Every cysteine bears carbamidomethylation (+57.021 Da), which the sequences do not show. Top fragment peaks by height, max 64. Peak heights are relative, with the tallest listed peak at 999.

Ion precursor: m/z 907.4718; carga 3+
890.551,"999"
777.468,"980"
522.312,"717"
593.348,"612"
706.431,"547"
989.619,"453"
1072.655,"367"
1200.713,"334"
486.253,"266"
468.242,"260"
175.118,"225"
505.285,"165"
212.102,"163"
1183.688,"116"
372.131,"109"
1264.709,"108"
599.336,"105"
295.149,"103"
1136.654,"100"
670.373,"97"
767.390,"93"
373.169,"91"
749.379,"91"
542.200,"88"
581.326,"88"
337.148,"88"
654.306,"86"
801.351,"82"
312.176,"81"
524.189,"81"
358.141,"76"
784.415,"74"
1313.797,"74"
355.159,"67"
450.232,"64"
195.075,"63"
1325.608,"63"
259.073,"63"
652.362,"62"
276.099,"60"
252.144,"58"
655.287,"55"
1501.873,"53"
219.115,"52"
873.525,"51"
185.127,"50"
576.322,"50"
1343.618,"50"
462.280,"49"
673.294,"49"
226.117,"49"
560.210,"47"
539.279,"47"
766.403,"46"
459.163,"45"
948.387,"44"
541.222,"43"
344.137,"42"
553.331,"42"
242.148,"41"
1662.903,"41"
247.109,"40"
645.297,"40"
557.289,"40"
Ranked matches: {"EDKIIANPNCSTIQM[Oxidation]VLALAPLHR": 0.99}
PTMs: oxidation on M15 | Calculated monoisotopic mass: 2719.4149 Da | Error: -7.8 ppm | Bond coverage: 16 of 23 | Protein: Aspartate-semialdehyde dehydrogenase (asd, A5FKA9) | Position in protein: 117-140 | Taxon: Flavobacterium johnsoniae | Neutral mass: 2719.394 Da | Order taken from the database: E1-K3, P8-T12, P21-L22
Assignments: y(1) 175.118 | IA internal 185.127 | NP internal 212.102 | M[Oxidation]V-CO internal 219.115 | IQ internal 242.148 | M[Oxidation]V internal 247.109 | QM[Oxidation] internal 276.099 | y(2)-NH3 295.149 | y(2) 312.176 | b(3)-H2O 355.159 | PNC internal 372.131 | b(3) 373.169 | PNCS internal 459.163 | b(4)-H2O 468.242 | b(4) 486.253 | y(4)-NH3 505.285 | y(4) 522.312 | PNCST internal 560.210 | y(5)-NH3 576.322 | b(5)-H2O 581.326 | y(5) 593.348 | b(5) 599.336 | b(6)-H2O 652.362 | b(6) 670.373 | PNCSTI internal 673.294 | y(6) 706.431 | b(7)-H2O 766.403 | b(7)-NH3 767.390 | y(7) 777.468 | b(7) 784.415 | y(8)-NH3 873.525 | y(8) 890.551 | y(9) 989.619 | y(10)-CH4SO 1072.655 | y(10) 1136.654 | y(11)-CH4SO 1200.713 | y(11) 1264.709 | y(12)-CH4SO 1313.797 | b(12)-H2O 1325.608 | b(12) 1343.618 | y(14)-CH4SO 1501.873

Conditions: Sampled organism(s): Flavobacterium johnsoniae UW101. Proteolytic enzyme: trypsin. MS instrument: Orbitrap Fusion Lumos.